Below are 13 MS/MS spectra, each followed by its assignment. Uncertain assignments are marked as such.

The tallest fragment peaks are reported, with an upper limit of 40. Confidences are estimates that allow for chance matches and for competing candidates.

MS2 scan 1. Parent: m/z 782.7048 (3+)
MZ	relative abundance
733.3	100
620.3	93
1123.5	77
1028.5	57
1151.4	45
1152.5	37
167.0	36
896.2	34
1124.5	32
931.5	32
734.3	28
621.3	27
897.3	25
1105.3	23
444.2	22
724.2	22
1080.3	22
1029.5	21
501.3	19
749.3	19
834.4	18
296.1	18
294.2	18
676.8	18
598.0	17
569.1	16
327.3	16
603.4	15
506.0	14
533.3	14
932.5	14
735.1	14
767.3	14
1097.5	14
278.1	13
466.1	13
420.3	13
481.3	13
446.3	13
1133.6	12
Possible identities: not identified

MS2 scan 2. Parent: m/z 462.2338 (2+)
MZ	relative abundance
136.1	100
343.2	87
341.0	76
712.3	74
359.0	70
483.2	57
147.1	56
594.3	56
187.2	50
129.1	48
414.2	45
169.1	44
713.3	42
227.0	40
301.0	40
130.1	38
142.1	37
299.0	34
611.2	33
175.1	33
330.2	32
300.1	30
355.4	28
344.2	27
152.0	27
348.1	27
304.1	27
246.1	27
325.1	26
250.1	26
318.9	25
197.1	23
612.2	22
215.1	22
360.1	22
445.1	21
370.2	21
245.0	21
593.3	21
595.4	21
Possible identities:
1. ITQS(ph)APVK: 0.50
2. IT(ph)QSAPVK: 0.45
Explained peaks for the leading candidate: 129.1 y1-H2O, 147.1 y1, 187.2 a2, 197.1 b2-H2O, 215.1 b2, 246.1 y2, 325.1 b3-H2O or y3-H2O, 343.2 y3 or b3, 355.4 y6++, 414.2 y4, 483.2 y5-H3PO4 or b5-H3PO4, 611.2 y6-H3PO4, 712.3 y7-H3PO4, 713.3 y7-H3PO4 M+1

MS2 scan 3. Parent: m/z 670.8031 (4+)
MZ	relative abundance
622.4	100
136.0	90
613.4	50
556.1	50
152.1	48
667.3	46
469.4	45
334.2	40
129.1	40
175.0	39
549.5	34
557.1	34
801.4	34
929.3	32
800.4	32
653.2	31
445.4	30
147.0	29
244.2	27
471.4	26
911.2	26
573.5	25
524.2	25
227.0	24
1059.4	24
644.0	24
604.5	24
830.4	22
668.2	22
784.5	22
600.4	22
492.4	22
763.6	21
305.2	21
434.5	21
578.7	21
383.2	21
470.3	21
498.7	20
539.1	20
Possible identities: no reliable match

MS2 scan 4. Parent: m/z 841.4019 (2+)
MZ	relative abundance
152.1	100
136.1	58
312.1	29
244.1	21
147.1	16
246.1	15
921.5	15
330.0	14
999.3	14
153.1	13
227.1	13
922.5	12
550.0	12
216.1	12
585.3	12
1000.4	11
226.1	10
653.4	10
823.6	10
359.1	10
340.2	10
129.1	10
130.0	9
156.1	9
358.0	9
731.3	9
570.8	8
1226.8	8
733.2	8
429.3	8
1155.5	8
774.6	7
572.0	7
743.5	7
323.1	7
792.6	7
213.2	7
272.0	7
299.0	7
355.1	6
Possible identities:
1. NENASFPRT(ph)PELVK: 0.75
2. NENAS(ph)FPRTPELVK: 0.25
Explained peaks for the leading candidate: 129.1 y1-H2O, 147.1 y1, 216.1 a2, 226.1 b2-H2O, 227.1 b2-NH3, 244.1 b2, 246.1 y2, 330.0 a3, 340.2 b3-H2O, 358.0 b3, 359.1 y3, 429.3 b4, 585.3 y5, 743.5 b7-NH3, 921.5 y8-H3PO4, 999.3 b9-H3PO4, 1000.4 b9-H3PO4 M+1, 1155.5 y10-H3PO4

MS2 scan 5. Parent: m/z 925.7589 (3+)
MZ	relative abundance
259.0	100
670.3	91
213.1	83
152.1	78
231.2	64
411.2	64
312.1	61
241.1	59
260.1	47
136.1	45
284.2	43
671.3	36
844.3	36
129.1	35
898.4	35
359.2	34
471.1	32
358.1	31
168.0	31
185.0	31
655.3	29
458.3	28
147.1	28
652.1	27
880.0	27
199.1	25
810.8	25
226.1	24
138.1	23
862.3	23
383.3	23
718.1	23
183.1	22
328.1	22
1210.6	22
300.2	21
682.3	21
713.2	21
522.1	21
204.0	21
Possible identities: no peptide assigned

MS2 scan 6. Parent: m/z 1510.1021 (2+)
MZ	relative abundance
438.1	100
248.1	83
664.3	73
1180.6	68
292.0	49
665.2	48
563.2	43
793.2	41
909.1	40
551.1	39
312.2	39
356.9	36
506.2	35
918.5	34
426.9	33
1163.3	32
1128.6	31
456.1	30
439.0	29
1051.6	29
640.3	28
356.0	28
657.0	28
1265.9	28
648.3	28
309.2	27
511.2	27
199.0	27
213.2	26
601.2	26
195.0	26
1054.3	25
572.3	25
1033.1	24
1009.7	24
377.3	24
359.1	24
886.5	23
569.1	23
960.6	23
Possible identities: no peptide assigned

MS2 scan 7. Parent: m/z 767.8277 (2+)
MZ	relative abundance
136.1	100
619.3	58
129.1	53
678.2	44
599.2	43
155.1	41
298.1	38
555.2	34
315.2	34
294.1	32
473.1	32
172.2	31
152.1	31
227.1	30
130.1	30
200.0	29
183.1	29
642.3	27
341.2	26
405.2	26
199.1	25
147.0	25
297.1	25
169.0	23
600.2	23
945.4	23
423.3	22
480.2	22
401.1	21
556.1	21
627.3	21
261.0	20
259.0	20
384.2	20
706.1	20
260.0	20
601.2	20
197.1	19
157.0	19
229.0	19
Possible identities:
1. QADLSFSS(ph)PVEM(ox)K: 0.45
2. QADLSFS(ph)SPVEM(ox)K: 0.45
3. QADLS(ph)FSSPVEM(ox)K: 0.05
Explained peaks for the leading candidate: 129.1 y1-H2O, 147.0 y1, 183.1 b2-NH3, 200.0 b2, 294.1 y2, 297.1 b3-H2O, 298.1 b3-NH3, 315.2 b3, 405.2 y3-H2O, 423.3 y3, 619.3 y5

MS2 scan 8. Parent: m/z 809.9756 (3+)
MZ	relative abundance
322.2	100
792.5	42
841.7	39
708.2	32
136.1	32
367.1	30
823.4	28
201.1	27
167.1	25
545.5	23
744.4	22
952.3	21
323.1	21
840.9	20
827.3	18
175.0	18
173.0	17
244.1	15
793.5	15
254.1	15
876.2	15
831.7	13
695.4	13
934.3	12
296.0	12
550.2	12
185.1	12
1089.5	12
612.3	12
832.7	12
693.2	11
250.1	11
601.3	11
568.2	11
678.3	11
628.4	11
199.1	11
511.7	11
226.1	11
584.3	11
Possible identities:
1. LSTT(ph)PS(ph)PTNS(ph)LHEDGVDDFR: 0.50
2. LST(ph)TPS(ph)PTNS(ph)LHEDGVDDFR: 0.15
3. LSTT(ph)PS(ph)PT(ph)NSLHEDGVDDFR: 0.05
4. LST(ph)T(ph)PSPTNS(ph)LHEDGVDDFR: 0.05
5. none of these: 0.25
Explained peaks for the leading candidate: 173.0 a2, 175.0 y1, 201.1 b2, 322.2 y2, 545.5 y9++, 693.2 y12-H3PO4++, 708.2 y6, 792.5 y14-H3PO4++ or y13++, 823.4 y7, 841.7 y14++, 934.3 y8-H2O, 952.3 y8, 1089.5 y9

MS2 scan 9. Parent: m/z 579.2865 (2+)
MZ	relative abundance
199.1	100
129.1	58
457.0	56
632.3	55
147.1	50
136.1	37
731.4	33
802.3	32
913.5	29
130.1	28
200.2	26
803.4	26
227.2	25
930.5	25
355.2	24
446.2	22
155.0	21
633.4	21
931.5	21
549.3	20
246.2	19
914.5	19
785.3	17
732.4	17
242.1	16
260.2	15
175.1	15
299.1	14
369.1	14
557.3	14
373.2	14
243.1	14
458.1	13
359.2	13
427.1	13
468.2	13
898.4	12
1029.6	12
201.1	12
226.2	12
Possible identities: unknown

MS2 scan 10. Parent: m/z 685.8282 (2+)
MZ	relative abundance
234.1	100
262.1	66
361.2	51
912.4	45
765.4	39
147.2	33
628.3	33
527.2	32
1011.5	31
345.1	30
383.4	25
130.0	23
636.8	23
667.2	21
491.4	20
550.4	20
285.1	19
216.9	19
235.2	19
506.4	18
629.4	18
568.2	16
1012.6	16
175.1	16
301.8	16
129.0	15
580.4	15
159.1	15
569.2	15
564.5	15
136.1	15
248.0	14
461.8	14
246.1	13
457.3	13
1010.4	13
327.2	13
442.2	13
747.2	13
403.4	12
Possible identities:
1. NFVFHTLS(ph)PTK: 0.85
2. NFVFHT(ph)LSPTK: 0.10
Explained intensity: 63%; Residues whose order the peaks leave open: N1-F2, F4-S8
Explained peaks for the leading candidate: 129.0 y1-H2O, 130.0 y1-NH3, 147.2 y1, 234.1 a2, 248.0 y2, 262.1 b2, 327.2 y3-H2O, 345.1 y3, 361.2 b3, 383.4 y7-H3PO4++, 527.2 y5-H3PO4, 628.3 y6-H3PO4, 636.8 precursor-H3PO4++, 765.4 y7-H3PO4, 912.4 y8-H3PO4, 1010.4 y8, 1011.5 y9-H3PO4, 1012.6 y9-H3PO4 M+1

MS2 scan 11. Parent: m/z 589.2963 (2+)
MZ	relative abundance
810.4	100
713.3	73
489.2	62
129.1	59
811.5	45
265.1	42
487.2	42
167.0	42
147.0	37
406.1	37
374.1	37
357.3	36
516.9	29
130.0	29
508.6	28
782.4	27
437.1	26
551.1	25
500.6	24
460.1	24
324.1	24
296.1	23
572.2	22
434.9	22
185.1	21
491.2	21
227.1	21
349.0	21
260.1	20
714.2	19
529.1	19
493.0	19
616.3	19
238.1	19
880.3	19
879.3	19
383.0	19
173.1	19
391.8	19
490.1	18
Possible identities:
1. ISPS(ph)PELNLK: 0.95
Explained intensity: 43%; Residues whose order the peaks leave open: I1-S2
Explained peaks: 129.1 y1-H2O, 147.0 y1, 173.1 a2, 260.1 y2, 357.3 y6++, 374.1 y3, 391.8 y7-H3PO4++, 437.1 a4, 487.2 y4, 489.2 y8++, 616.3 y5, 713.3 y6, 714.2 y6 M+1, 782.4 y7-H3PO4, 879.3 y8-H3PO4, 880.3 y7

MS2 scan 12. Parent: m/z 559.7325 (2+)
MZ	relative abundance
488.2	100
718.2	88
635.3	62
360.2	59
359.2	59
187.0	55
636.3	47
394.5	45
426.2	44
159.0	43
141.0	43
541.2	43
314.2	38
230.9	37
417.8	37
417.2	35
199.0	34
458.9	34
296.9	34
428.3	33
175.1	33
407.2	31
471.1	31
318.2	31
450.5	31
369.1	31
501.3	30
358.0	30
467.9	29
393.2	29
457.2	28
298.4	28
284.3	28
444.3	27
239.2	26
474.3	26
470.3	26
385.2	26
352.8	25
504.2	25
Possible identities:
1. ADDT(ph)FEALR isolated at M+1: 0.99
Explained intensity: 30%; Residues whose order the peaks leave open: A1-D2, D3-T4, A7-L8
Explained peaks: 159.0 a2, 175.1 y1, 187.0 b2, 318.2 y5++, 359.2 y3, 385.2 b4-H3PO4, 457.2 y7-H2O++, 470.3 y4-H2O, 488.2 y4, 635.3 y5

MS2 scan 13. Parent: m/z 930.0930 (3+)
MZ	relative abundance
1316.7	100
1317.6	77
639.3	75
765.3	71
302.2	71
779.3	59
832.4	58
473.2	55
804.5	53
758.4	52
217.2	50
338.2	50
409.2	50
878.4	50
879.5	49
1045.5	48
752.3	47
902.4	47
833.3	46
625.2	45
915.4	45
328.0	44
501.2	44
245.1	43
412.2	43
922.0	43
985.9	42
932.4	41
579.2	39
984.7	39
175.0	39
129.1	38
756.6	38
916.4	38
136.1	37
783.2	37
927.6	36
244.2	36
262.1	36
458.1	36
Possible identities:
1. SRS(ph)VDSAFPFGLQGNTEYLTEFSR: 0.70
2. S(ph)RSVDSAFPFGLQGNTEYLTEFSR: 0.20
3. SRSVDS(ph)AFPFGLQGNTEYLTEFSR: 0.05
Explained peaks for the leading candidate: 136.1 imm. Y, 175.0 y1, 244.2 b2, 262.1 y2, 409.2 y3, 412.2 b4-H3PO4, 625.2 b5, 639.3 y5, 752.3 y6, 765.3 b14++ or b7-H2O, 779.3 y13++, 783.2 b7, 832.4 b8-H3PO4, 915.4 y7, 1316.7 y11, 1317.6 y11 M+1

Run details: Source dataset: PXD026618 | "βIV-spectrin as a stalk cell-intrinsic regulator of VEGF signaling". The sample analysed here came from Mus musculus. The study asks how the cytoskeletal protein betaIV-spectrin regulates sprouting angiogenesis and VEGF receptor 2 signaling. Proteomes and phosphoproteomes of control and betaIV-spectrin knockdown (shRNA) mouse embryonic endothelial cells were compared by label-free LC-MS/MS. The peptides were measured on Orbitrap Fusion Lumos. MS2 resolution: low (0.5 m/z tolerance).